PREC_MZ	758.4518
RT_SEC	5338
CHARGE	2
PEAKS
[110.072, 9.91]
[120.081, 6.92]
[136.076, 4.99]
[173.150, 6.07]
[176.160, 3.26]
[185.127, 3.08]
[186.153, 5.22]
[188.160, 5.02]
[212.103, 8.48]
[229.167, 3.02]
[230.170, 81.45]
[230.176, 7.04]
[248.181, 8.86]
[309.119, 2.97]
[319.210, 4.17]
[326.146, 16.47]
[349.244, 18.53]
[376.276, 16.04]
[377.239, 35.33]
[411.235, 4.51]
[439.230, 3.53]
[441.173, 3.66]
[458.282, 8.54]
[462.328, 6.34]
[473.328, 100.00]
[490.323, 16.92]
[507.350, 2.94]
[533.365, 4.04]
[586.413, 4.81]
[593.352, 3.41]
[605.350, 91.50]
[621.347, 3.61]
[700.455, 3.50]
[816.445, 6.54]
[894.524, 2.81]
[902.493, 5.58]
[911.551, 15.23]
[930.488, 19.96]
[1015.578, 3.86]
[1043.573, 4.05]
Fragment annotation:
y1	376.28
y2	473.33
y3	586.41
y4	700.46
y6	911.55
b1	377.24
b2	490.32
b3	605.35
b5	816.45
b6	930.49
b7	1043.57
y6-NH3	894.52
a1	349.24
a2	462.33
a6	902.49
a7	1015.58
PN internal	212.10
PNN internal	326.15
PNNI internal	439.23
DPNN internal	441.17
immonium F	120.08
cleaved tag	230.17
Peptide: [+229.1629]-FLDPNNIPK[+229.1629]
Chance of being right: 0.99
Calculated monoisotopic mass: 1514.8863 Da; Error: +1.8 ppm; Cleavages seen: 7 of 8; Protein match: Dolichyl pyrophosphate Glc1Man9GlcNAc2 alpha-1,3-glucosyltransferase (ALG8, Q9BVK2); Residues: 305-313; Species: Homo sapiens; Precursor neutral mass: 1514.889 Da; Residues the ladder does not order: P4-N5

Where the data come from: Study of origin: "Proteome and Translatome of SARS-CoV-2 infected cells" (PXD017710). The sample comes from Homo sapiens. Enzyme: trypsin. Which instrument and fragmentation? Q Exactive HF and HCD.